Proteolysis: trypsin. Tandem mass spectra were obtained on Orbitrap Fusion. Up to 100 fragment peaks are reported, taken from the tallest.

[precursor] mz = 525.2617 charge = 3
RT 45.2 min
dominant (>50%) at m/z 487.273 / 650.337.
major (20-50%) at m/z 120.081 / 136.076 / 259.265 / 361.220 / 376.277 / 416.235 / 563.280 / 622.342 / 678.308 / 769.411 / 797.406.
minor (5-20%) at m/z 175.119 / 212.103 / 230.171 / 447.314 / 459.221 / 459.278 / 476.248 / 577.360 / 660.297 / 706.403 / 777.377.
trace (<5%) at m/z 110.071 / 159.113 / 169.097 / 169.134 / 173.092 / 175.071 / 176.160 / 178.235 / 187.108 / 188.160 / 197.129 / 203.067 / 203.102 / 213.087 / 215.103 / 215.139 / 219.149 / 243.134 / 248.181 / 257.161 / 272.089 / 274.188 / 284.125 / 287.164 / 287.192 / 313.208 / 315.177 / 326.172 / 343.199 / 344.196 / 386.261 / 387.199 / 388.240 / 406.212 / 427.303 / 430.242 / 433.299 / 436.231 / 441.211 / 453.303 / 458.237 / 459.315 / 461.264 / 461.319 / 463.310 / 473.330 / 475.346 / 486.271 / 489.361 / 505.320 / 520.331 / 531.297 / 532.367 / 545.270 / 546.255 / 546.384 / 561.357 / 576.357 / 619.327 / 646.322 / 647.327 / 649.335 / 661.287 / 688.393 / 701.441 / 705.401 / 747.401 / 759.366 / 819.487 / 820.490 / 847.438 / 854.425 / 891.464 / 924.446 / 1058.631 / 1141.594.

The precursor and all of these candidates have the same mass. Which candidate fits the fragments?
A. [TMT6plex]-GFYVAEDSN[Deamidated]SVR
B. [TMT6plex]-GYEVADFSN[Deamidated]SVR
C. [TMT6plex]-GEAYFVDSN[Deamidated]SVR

Choice C ([TMT6plex]-GEAYFVDSN[Deamidated]SVR). Per candidate, the matched b and y ions number 7 for A, 6 for B and 13 for C.

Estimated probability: 0.99
Fragment matches:
650.337: b4
487.273: b3
120.081: imm. F
361.220: y3
678.308: y6
563.280: y5
797.406: b5
622.342: a4
416.235: b2
136.076: imm. Y
769.411: a5
476.248: y4
230.171: cleaved tag
777.377: y7
175.119: y1
459.278: a3
459.221: y4-NH3
660.297: y6-H2O
187.108: int. SV
924.446: y8
388.240: a2
257.161: y2-NH3
159.113: int. SV-CO
344.196: y3-NH3
458.237: y4-H2O
545.270: y5-H2O
759.366: y7-H2O
661.287: y6-NH3
215.103: int. VD
175.071: int. DS-CO
274.188: y2
287.192: b1
546.255: y5-NH3
169.097: int. SV-H2O
203.067: int. DS